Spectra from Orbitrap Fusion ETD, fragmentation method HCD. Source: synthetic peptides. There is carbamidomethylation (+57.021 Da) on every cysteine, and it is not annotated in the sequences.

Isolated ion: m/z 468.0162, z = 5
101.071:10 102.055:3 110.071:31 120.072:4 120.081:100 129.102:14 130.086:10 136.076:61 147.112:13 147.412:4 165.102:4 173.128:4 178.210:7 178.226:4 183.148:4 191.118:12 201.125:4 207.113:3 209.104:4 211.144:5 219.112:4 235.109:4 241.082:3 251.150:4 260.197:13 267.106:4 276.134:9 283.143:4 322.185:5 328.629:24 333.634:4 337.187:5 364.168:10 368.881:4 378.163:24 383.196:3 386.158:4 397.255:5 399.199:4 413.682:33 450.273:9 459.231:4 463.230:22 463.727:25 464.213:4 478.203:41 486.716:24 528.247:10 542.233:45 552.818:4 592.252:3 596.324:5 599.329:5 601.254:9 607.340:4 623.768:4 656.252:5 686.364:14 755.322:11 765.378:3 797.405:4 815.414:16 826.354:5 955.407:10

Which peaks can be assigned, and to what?
147.11 y1 +K, 260.20 y2 +L, 397.26 y3 +H, 599.33 y5 +MA, 686.36 y6 +S, 815.41 y7 +E, 267.11 b2 +HE, 656.25 b5 +HHD, 328.63 b5^2, 755.32 b6 +V, 378.16 b6^2, 826.35 b7 +A, 413.68 b7^2, 955.41 b8 +E, 478.20 b8^2, 542.23 b9^2 +Q, 623.77 b10^2 +Y, 129.10 y1-H2O, 130.09 y1-NH3, 399.20 y7-H2O^2, 463.23 y8-H2O^2, 463.73 y8-NH3^2, 386.16 b3-H2O, 209.10 internal AH, 251.15 internal HL, 276.13 internal FQ, 322.19 internal AHL, 101.07 imm Q, 102.06 imm E, 110.07 imm H, 120.08 imm F, 136.08 imm Y

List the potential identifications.
HEHHDVAEQYFQESMAHLK, probability 99%

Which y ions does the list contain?
y1, y2, y3, y5, y6 and y7.

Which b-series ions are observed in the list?
b2, b5, b6, b7, b8, b9 and b10.

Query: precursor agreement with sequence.
Computed m/z 468.0161, giving +0.3 ppm error.